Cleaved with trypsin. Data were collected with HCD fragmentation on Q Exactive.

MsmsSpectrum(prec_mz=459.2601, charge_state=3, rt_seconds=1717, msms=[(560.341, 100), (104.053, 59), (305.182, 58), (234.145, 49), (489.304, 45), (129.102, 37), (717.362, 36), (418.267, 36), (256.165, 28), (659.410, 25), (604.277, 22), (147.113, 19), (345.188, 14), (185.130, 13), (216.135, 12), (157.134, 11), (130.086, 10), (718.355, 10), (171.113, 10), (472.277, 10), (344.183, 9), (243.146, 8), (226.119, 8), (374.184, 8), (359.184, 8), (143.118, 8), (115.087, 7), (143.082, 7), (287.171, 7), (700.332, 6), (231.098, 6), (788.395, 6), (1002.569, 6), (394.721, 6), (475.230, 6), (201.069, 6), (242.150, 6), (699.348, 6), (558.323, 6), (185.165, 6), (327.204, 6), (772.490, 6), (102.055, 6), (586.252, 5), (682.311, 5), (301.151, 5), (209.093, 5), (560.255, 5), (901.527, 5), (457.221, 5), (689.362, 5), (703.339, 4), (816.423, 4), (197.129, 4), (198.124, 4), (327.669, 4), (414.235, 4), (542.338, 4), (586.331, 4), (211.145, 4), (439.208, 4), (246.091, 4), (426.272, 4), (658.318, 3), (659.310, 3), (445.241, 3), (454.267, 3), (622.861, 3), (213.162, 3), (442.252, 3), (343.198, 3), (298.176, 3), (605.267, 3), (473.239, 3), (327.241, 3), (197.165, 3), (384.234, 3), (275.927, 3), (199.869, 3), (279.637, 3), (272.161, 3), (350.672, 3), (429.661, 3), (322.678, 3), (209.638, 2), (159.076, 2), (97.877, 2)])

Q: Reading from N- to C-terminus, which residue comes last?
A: Lysine, symbol K.

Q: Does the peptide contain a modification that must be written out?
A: No, nothing to report.

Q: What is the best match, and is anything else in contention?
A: {"MNKTELVAAIASK": "99%"}

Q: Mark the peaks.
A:
| m/z | ion |
|---|---|
| 147.113 | y_1 |
| 234.145 | y_2 |
| 305.182 | y_3 |
| 418.267 | y_4 |
| 209.638 | y_4^2 |
| 489.304 | y_5 |
| 560.341 | y_6 |
| 659.410 | y_7 |
| 772.490 | y_8 |
| 901.527 | y_9 |
| 622.861 | y_12^2 |
| 246.091 | b_2 |
| 374.184 | b_3 |
| 475.230 | b_4 |
| 604.277 | b_5 |
| 717.362 | b_6 |
| 359.184 | b_6^2 |
| 816.423 | b_7 |
| 129.102 | y_1-18 |
| 130.086 | y_1-17 |
| 216.135 | y_2-18 |
| 287.171 | y_3-18 |
| 472.277 | y_5-17 |
| 272.161 | y_6-17^2 |
| 457.221 | b_4-18 |
| 699.348 | b_6-18 |
| 700.332 | b_6-17 |
| 350.672 | b_6-17^2 |
| 689.362 | a_6 |
| 115.087 | internal AA-28 |
| 143.082 | internal AA |
| 143.118 | internal VA-28 |
| 157.134 | internal AI-28 |
| 159.076 | internal AS |
| 171.113 | internal VA |
| 185.130 | internal AI |
| 185.165 | internal LV-28 |
| 213.162 | internal LV |
| 231.098 | internal TE |
| 242.150 | internal VAA |
| 243.146 | internal NK |
| 256.165 | internal AAI |
| 327.204 | internal AAIA |
| 343.198 | internal AIAS |
| 344.183 | internal TEL |
| 473.239 | internal NKTE |
| 102.055 | imm E |
| 104.053 | imm M |

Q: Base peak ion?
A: m/z 560.341 = y_6; the last 6 residues (AAIASK), charge 1+.

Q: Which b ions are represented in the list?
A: b2, b3, b4, b5, b6 and b7.

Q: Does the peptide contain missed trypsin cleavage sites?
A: The number of missed sites is 1: after K3.